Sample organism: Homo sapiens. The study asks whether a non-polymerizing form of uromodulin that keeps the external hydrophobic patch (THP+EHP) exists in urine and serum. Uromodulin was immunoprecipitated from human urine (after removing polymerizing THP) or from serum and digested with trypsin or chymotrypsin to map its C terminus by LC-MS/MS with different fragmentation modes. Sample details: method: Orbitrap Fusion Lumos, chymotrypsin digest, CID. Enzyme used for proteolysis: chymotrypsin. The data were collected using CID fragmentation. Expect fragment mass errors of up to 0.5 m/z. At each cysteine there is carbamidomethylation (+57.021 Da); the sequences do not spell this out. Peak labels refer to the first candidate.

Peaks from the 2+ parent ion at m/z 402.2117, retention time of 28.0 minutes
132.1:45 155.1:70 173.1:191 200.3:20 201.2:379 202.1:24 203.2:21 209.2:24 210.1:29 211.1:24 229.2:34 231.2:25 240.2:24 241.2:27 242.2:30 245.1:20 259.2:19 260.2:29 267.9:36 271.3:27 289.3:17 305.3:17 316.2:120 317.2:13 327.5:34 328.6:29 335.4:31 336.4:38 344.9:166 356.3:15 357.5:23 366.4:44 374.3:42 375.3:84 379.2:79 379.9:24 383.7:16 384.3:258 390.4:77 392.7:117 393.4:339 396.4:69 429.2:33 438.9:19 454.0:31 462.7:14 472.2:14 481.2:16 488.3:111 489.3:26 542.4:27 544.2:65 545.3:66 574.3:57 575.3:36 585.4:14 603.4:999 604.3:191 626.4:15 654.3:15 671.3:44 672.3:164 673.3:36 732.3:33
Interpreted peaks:
* 132.1 = y(1) +L
* 260.2 = y(2) +K
* 375.3 = y(3) +D
* 488.3 = y(4) +L
* 603.4 = y(5) +D
* 732.3 = y(6) +E
* 201.2 = b(2) +AE
* 316.2 = b(3) +D
* 429.2 = b(4) +L
* 544.2 = b(5) +D
* 672.3 = b(6) +K
* 242.2 = y(2)-H2O
* 654.3 = b(6)-H2O
* 173.1 = a(2)
* 393.4 = p-H2O 2+
* 489.3 = y(4) M+1
* 604.3 = y(5) M+1
* 673.3 = b(6) M+1
Candidate: AEDLDKL 0.99
Elemental formula: C34H58N8O14
Calculated monoisotopic mass: 802.4072 Da
Precursor mass error: +2.0 ppm
Explained intensity: 61%
Bond coverage: 6 of 6
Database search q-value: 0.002
Neutral mass: 802.409 Da
Peptide ends: one end was not made by the enzyme
Residues whose order the peaks leave open: none